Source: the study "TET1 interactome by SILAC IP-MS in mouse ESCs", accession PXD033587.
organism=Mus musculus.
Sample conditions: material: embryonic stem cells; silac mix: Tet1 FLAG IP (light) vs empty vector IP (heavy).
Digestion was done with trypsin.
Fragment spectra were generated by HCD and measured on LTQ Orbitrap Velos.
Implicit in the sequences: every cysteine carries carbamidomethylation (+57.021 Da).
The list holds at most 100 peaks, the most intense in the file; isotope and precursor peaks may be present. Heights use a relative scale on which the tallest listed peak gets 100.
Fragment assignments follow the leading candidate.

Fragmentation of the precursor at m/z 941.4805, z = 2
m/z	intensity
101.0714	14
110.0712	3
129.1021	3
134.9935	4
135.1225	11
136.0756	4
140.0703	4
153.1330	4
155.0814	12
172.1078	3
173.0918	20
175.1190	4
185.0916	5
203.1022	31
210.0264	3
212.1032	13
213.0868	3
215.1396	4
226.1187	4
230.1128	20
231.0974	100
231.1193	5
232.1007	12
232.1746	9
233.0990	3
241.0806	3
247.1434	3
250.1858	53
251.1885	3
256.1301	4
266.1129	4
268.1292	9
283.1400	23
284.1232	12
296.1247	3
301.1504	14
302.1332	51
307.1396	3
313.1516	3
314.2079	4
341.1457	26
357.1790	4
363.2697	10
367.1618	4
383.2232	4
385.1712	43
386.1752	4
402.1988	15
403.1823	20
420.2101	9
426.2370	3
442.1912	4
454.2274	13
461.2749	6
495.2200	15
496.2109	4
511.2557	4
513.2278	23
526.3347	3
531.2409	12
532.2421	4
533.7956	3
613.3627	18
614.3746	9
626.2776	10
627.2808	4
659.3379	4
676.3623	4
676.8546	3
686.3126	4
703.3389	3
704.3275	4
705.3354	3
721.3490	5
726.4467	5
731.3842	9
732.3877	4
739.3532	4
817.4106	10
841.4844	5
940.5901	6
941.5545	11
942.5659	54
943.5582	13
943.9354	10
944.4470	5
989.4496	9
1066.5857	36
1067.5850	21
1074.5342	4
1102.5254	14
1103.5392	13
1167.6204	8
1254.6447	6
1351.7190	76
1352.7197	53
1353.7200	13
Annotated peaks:
* 101.0714 = immonium Q
* 135.1225 = y1-H2O
* 136.0756 = immonium Y
* 153.1330 = y1
* 155.0814 = AT-H2O internal
* 173.0918 = AT internal
* 185.0916 = PS internal
* 203.1022 = a2
* 212.1032 = TQ-H2O internal
* 213.0868 = b2-H2O
* 226.1187 = QP internal
* 230.1128 = TQ internal
* 231.0974 = b2
* 232.1007 = b2 13C
* 232.1746 = y2-H2O
* 250.1858 = y2
* 251.1885 = y2 13C
* 283.1400 = ATQ-H2O internal
* 284.1232 = b3-H2O
* 301.1504 = ATQ internal
* 302.1332 = b3
* 313.1516 = QPS internal
* 341.1457 = PQD internal
* 357.1790 = QDI internal
* 363.2697 = y3
* 385.1712 = b4-H2O
* 386.1752 = b4-H2O 13C
* 403.1823 = b4
* 442.1912 = TPQD internal
* 454.2274 = PQDI internal
* 513.2278 = b5-H2O
* 526.3347 = y4
* 531.2409 = b5
* 532.2421 = b5 13C
* 533.7956 = y9^2+
* 613.3627 = y5
* 626.2776 = PSTPQD internal
* 627.2808 = PSTPQD internal 13C
* 676.3623 = y12^2+
* 704.3275 = PQDISY internal
* 705.3354 = PQDISY internal 13C
* 726.4467 = y6
* 731.3842 = y13-H2O^2+
* 1066.5857 = y9
* 1067.5850 = y9 13C
* 1351.7190 = y12
* 1352.7197 = y12 13C
* 1353.7200 = y12 13C2
Assignment: TEATQPSTPQDISYLPK(+6.02)
Match probability: 0.99
Other candidates: none
Modified residues: a heavy SILAC label on K17 | Chemical formula: C76[13C]6H130N20O30 | Theoretical neutral mass: 1880.9463 Da | Neutral mass: 1880.946 Da | Residues the ladder does not order: T1-E2, P6-T8, P9-D11